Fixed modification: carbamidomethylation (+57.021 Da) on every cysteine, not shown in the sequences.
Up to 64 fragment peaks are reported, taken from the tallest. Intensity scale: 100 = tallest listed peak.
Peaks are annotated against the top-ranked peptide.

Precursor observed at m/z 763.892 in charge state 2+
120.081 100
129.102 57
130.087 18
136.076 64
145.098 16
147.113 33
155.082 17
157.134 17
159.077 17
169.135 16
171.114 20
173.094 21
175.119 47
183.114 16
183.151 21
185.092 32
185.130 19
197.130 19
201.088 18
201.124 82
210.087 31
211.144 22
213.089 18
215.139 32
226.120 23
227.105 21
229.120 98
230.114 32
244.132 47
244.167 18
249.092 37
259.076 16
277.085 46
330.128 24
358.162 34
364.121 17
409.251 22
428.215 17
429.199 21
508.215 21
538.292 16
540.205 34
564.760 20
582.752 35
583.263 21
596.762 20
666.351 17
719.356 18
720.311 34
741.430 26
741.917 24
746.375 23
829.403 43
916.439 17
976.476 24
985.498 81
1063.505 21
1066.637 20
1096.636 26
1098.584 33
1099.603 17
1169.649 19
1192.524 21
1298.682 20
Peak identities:
  147.11 y1 +K
  409.25 y3 +YV
  538.29 y4 +E
  666.35 y5 +Q
  829.40 y6 +Y
  985.50 y8 +GV
  1098.58 y9 +L
  1298.68 y11 +EA
  229.12 b2 +VE
  358.16 b3 +E
  429.20 b4 +A
  129.10 y1-H2O
  130.09 y1-NH3
  201.12 a2
  330.13 int EEA
  136.08 imm(Y)
Peptide call: VEEALGVYQEYVK
Match probability: 0.99
Formula: C70H107N15O23
Matched intensity: 35%
Neutral mass: 1525.769 Da

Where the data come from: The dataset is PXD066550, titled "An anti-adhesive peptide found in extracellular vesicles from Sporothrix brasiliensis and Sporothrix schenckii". Organism of origin: Sporothrix sp. Protein cleavage by trypsin. Acquisition details: instrument Orbitrap Exploris 480, fragmentation HCD.